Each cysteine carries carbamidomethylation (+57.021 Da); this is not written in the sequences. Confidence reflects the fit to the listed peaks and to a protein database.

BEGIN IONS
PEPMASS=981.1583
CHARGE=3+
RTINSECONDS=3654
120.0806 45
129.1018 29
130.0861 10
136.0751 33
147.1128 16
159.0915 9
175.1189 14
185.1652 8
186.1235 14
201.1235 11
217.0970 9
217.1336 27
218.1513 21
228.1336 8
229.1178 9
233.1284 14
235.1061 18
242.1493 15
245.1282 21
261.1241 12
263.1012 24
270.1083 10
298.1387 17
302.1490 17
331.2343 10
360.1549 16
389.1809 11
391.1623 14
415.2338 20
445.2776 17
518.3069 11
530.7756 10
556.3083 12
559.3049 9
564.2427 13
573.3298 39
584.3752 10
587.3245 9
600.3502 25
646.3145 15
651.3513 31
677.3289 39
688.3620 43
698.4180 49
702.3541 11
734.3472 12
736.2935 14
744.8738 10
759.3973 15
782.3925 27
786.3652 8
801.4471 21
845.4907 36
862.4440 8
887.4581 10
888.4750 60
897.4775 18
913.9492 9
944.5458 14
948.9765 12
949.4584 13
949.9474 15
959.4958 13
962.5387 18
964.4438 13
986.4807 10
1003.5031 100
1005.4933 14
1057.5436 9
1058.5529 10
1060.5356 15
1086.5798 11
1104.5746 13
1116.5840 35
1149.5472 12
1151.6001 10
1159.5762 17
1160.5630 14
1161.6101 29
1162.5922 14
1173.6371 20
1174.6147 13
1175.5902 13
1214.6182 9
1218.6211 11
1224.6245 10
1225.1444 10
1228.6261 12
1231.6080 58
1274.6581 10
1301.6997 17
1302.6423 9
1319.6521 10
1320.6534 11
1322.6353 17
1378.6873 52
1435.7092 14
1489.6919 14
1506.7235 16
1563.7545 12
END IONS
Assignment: FDPFGLGKPAEYLQFDLDSLDQNLAK
Confidence in the match: 0.50
Other contenders: FDPFGLGKPAEYLQFDIDSLDQNLAK 0.50
The sequence fits with Ile and with Leu.
Matched peaks for the leading candidate: 120.0806 F immonium; 129.1018 y1-H2O; 130.0861 y1-NH3; 136.0751 Y immonium; 147.1128 y1; 186.1235 internal GK; 201.1235 y2-NH3; 217.1336 internal PF-CO; 218.1513 y2; 228.1336 internal NL; 229.1178 internal DL; 235.1061 a2; 242.1493 internal LQ; 245.1282 internal PF; 263.1012 b2; 298.1387 internal PAE; 302.1490 internal PFG; 331.2343 y3; 360.1549 b3; 391.1623 internal QFD; 415.2338 internal PFGL; 445.2776 y4; 556.3083 y5-NH3; 564.2427 b5; 573.3298 y5; 600.3502 internal PFGLGK; 677.3289 b6; 688.3620 y6; 734.3472 b7; 744.8738 y13-H2O^2+; 782.3925 b14^2+; 801.4471 y7; 862.4440 b8; 888.4750 y8; 959.4958 b9; 986.4807 y9-NH3; 1003.5031 y9; 1104.5746 y19^2+; 1116.5840 y10; 1159.5762 b11; 1231.6080 y11; 1322.6353 b12; 1378.6873 y12; 1435.7092 b13; 1489.6919 y13-NH3; 1506.7235 y13

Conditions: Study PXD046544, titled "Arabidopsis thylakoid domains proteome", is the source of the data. The sample originates from Arabidopsis thaliana. The sample: strain: Col-0; genotype: wild type; material: thylakoid stroma lamellae fraction. The protease used was trypsin. MS instrument: Q Exactive | fragmentation: HCD.